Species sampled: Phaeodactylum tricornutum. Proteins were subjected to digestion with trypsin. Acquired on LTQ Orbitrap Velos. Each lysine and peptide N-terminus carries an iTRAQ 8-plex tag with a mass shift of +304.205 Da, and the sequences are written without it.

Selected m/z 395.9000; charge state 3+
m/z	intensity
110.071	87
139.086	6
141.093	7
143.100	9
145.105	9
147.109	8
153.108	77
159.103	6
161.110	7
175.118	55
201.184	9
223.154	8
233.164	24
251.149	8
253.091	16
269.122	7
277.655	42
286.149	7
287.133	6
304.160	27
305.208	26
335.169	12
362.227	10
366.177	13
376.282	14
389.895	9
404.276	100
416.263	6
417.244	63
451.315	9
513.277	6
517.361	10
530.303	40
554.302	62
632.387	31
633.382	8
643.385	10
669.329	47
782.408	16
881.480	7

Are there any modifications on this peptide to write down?
Negative.

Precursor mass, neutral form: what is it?
From (m/z − 1.00728) × 3 we get 1184.678 Da.

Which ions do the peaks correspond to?
y1 +R 175.118
y2 +E 304.160
y3 +I 417.244
y4 +H 554.302
y4++ 277.655
y5 +D 669.329
y5++ 335.169
y6 +I 782.408
b1 +V 404.276
b2 +I 517.361
b3 +D 632.387
y2-H2O 286.149
y2-NH3 287.133
a1 376.282
p-H2O+++ 389.895
internal HI-CO 223.154
internal HI 251.149
internal DH 253.091
internal IDH 366.177
imm. H 110.071

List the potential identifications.
* VIDHIER	99%

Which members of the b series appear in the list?
b1, b2 and b3.

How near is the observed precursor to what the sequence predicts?
Computed m/z 395.9013, giving -3.2 ppm error.